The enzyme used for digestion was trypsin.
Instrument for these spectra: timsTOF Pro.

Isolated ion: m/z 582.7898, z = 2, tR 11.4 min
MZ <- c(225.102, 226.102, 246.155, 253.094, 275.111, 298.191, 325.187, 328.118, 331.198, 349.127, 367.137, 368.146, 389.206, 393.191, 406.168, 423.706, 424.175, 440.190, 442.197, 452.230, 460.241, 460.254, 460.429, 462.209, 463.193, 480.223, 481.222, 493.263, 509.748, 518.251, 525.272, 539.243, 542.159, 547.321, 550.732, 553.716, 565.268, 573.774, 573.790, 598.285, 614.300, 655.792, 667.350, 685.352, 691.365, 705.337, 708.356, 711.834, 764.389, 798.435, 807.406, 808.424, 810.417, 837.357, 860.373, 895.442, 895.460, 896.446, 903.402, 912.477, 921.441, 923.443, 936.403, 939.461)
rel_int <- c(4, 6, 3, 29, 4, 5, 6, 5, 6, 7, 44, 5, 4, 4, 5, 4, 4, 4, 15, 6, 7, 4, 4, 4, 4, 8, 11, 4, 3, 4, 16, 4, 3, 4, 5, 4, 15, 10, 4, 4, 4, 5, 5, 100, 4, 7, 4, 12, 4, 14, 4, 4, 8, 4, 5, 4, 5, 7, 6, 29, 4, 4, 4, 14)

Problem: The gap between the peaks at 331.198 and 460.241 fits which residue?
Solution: gap=129.043; residue=glutamate (E); residue mass=129.043

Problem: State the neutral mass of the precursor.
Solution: It is 1163.565 Da, since (m/z − 1.00728) × 2 gives that value.

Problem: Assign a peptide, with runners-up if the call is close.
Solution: DHNIPQESPK [very strong]

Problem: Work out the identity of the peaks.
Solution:
a(2)	225.102
b(2)	253.094
internal NIP	325.187
y(3)	331.198
b(3)-H2O	349.127
b(3)	367.137
internal PQES	442.197
y(4)	460.241
b(4)-H2O	462.209
b(4)-NH3	463.193
b(4)	480.223
y(9)++	525.272
prec-H2O++	573.774
y(6)-H2O	667.350
y(6)	685.352
b(6)	705.337
y(7)	798.435
y(8)-NH3	895.460
b(8)-H2O	903.402
y(8)	912.477

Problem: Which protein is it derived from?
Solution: Isoform 2 of Myosin-10 (MYH10, P35580-2), residues 207 to 216; it is shared, with other genes numbering 1.

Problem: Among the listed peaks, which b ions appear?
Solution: b2, b3, b4 and b6.

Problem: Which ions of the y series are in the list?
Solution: y3, y4, y6, y7, y8 and y9.

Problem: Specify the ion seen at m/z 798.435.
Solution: At m/z 798.435 the ion is y(7), which denotes the last 7 residues (IPQESPK), charge 1+.